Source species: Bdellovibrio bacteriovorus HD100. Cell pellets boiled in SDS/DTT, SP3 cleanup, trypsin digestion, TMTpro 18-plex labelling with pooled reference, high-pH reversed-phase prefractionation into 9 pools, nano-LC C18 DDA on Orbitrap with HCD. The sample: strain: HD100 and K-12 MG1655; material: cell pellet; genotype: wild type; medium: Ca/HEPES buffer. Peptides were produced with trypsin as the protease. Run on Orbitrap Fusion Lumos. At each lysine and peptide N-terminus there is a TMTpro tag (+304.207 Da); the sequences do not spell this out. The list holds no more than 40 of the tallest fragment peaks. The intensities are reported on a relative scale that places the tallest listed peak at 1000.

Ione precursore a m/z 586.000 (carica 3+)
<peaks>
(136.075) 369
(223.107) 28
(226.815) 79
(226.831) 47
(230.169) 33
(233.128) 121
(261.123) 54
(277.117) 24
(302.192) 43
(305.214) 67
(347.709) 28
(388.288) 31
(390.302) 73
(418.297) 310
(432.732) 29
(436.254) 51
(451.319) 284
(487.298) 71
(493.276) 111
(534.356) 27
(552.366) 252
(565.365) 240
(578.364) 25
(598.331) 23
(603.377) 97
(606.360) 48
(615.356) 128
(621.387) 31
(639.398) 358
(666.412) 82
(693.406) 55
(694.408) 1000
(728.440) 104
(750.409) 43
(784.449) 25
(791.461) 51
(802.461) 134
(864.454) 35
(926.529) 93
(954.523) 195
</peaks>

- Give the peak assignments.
  136.075 [Imm-Y], 233.128 [internal-PY-CO], 261.123 [internal-PY], 277.117 [internal-FE], 305.214 [cleaved tag], 390.302 [a1+], 418.297 [b1+], 451.319 [y1+], 534.356 [y2-H2O+], 552.366 [y2+], 565.365 [b2+], 621.387 [y3-H2O+], 639.398 [y3+], 666.412 [a3+], 694.408 [b3+], 784.449 [y4-H2O+], 791.461 [b4+], 802.461 [y4+], 926.529 [a5+], 954.523 [b5+]

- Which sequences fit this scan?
  1. IFEPYYSTK 0.99

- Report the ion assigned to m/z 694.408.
  The ion observed at m/z 694.408 is b3+. It represents the first 3 residues (IFE), charge 1+.

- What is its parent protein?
  histidine kinase (ntrY, Q6MIW0), residues 678 to 686.

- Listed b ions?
  b1, b2, b3, b4 and b5.

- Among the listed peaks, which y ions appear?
  y1, y2, y3 and y4.